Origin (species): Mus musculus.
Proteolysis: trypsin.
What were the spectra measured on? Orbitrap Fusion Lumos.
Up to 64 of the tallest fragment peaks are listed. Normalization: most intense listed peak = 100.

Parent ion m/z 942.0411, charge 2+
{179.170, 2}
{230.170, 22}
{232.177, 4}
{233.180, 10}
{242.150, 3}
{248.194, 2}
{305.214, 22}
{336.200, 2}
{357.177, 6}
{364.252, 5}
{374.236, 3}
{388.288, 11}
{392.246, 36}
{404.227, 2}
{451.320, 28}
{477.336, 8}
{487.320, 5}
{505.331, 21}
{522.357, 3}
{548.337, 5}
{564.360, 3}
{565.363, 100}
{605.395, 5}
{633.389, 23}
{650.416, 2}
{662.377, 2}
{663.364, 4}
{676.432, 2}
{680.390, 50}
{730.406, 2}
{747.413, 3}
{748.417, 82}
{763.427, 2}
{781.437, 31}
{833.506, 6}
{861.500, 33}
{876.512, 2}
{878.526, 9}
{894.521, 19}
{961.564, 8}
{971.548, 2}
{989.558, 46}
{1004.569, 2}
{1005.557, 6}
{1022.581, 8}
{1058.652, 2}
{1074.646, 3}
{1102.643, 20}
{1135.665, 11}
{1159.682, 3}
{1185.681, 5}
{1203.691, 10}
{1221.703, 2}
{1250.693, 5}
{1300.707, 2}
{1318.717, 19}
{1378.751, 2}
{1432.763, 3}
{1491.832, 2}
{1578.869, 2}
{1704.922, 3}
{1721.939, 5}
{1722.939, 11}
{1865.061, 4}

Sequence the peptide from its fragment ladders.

Neutral mass 1882.068 Da (precursor m/z 942.0411, 2+).

The y series goes from the C-terminus, and its starting value is water plus a proton (19.018):
y1 451.320: +432.302 = K(+304.21)
y2 565.363: +114.043 = N
y3 680.390: +115.027 = tentatively D
y4 781.437: +101.047 = T
y5 894.521: +113.084 = L/I
y6 1022.581: +128.060 = Q
y7 1135.665: +113.084 = L/I
y8 1250.693: +115.028 = D
y9 1378.751: +128.058 = Q
y10 1491.832: +113.081 = L/I
Final y -> MH+: 391.24 = S with the terminal +304.21

With a proton (1.007) as the starting point, the b ladder from the N-terminus reads:
b1 392.246: +391.239 = S with the terminal +304.21
b2 505.331: +113.085 = L/I
b3 633.389: +128.058 = Q
b4 748.417: +115.028 = D
b5 861.500: +113.083 = L/I
b6 989.558: +128.058 = Q
b7 1102.643: +113.085 = L/I
b8 1203.691: +101.048 = T
b9 1318.717: +115.026 = tentatively D
b10 1432.763: +114.046 = N
Step from the last b ion to MH+ less water: 432.30 = K(+304.21)

What the steps support is [+304.2071]-SLQDLQLT[115.026 Da]NK[+304.2071]; they leave the rest open. L = Leu or Ile.

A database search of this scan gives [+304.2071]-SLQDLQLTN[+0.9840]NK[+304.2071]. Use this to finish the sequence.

Gap 115.026 -> N[+0.9840] (115.027)
Total: 1882.066 Da calculated, 1882.068 Da from the precursor.

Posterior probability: 0.99
Peak annotations:
- 242.150: int(LQ)
- 305.214: tag ion
- 357.177: int(LQD)
- 364.252: a1
- 392.246: b1
- 451.320: y1
- 477.336: a2
- 487.320: b2-18
- 505.331: b2
- 548.337: y2-17
- 565.363: y2
- 605.395: a3
- 633.389: b3
- 662.377: y3-18
- 663.364: y3-17
- 680.390: y3
- 730.406: b4-18
- 748.417: b4
- 763.427: y4-18
- 781.437: y4
- 833.506: a5
- 861.500: b5
- 876.512: y5-18
- 894.521: y5
- 961.564: a6
- 971.548: b6-18
- 989.558: b6
- 1004.569: y6-18
- 1005.557: y6-17
- 1022.581: y6
- 1074.646: a7
- 1102.643: b7
- 1135.665: y7
- 1185.681: b8-18
- 1203.691: b8
- 1250.693: y8
- 1300.707: b9-18
- 1318.717: b9
- 1378.751: y9
- 1432.763: b10
- 1491.832: y10